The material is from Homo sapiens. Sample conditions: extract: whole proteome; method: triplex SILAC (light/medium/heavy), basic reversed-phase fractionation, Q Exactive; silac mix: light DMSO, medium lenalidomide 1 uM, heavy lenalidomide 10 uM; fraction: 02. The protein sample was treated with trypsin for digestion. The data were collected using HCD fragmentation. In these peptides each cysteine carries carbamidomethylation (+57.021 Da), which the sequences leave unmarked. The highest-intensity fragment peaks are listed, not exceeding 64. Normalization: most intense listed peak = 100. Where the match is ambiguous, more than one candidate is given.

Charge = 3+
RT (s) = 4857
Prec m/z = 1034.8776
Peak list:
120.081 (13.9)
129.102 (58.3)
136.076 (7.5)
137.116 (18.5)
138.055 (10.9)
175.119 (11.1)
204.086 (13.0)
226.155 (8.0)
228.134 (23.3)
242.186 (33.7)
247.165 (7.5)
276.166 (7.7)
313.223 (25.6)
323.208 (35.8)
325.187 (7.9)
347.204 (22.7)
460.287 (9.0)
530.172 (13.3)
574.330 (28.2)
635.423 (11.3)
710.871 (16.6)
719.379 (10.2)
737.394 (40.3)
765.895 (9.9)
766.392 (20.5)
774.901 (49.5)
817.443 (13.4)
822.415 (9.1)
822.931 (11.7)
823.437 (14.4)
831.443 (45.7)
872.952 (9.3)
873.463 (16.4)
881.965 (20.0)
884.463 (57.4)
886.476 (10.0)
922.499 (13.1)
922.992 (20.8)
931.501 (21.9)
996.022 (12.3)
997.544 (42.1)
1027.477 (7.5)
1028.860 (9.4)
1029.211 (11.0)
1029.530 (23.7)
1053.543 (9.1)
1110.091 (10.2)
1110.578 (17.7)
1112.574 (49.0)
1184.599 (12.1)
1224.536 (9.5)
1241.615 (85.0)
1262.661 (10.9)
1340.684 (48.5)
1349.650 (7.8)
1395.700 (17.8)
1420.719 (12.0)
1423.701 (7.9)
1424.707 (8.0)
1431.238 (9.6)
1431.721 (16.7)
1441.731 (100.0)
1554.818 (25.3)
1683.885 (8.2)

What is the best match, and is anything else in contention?
LKAPPKPCAGNQGTQITVEDLFYNIATR
Chance of being right: 99%

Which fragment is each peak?
- 120.081: immonium F
- 136.076: immonium Y
- 175.119: y1
- 226.155: internal-PK
- 228.134: internal-NI
- 242.186: b2
- 276.166: y2
- 313.223: b3
- 323.208: internal-PPK
- 347.204: y3
- 460.287: y4
- 574.330: y5
- 635.423: b6
- 710.871: b14^2
- 719.379: y6-H2O
- 737.394: y6
- 765.895: b15-H2O^2
- 766.392: b15-NH3^2
- 774.901: b15^2
- 822.931: b16-NH3^2
- 823.437: b16-NH3^2 isotope
- 831.443: b16^2
- 881.965: b17^2
- 884.463: y7
- 922.499: b18-H2O^2
- 922.992: b18-NH3^2
- 931.501: b18^2
- 996.022: b19^2
- 997.544: y8
- 1028.860: p-H2O^3
- 1053.543: b20^2
- 1112.574: y9
- 1241.615: y10
- 1262.661: b12
- 1340.684: y11
- 1395.700: y25^2
- 1424.707: y12-NH3
- 1441.731: y12
- 1554.818: y13

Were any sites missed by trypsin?
After K2; 1 in total.

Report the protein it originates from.
DNA mismatch repair protein Mlh1 (MLH1, P40692), residues 135 to 162.